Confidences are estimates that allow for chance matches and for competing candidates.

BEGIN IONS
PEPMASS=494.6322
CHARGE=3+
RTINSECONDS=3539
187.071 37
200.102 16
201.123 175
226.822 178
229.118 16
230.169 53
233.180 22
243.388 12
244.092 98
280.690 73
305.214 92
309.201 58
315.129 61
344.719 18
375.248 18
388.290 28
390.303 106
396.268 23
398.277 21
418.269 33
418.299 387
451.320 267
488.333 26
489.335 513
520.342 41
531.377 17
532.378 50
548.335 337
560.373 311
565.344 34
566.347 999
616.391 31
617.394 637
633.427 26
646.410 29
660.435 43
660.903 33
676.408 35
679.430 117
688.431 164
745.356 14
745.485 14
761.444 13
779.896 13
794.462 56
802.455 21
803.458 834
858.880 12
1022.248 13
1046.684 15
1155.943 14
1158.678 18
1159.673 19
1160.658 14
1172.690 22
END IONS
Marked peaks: 566.35 -> y2, 803.46 -> b6, 617.39 -> b4, 489.34 -> b2, 418.30 -> b1, 548.34 -> y2-H2O, 560.37 -> b3, 451.32 -> y1, 201.12 -> int DI-CO, 688.43 -> b5, 679.43 -> y3, 390.30 -> a1, 244.09 -> int GAD, 305.21 -> tag ion, 315.13 -> int AGAD, 794.46 -> y4, 532.38 -> a3, 660.44 -> a5, 187.07 -> int AD, 229.12 -> int DI, 200.10 -> int AAG
Match: [TMTpro]-IAAGADIS[Formyl]K[TMTpro] (strong, 90%)
Molecular formula: C53[13C]14H114N12[15N]4O20
Calculated mass: 1480.8746 Da
Mass error: +0.1 ppm
Matched intensity: 84%
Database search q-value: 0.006
Measured neutral mass: 1480.875 Da
Order not fixed by the main ion series: none

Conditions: Protein digestion was performed with trypsin. Spectra from Orbitrap Fusion Lumos.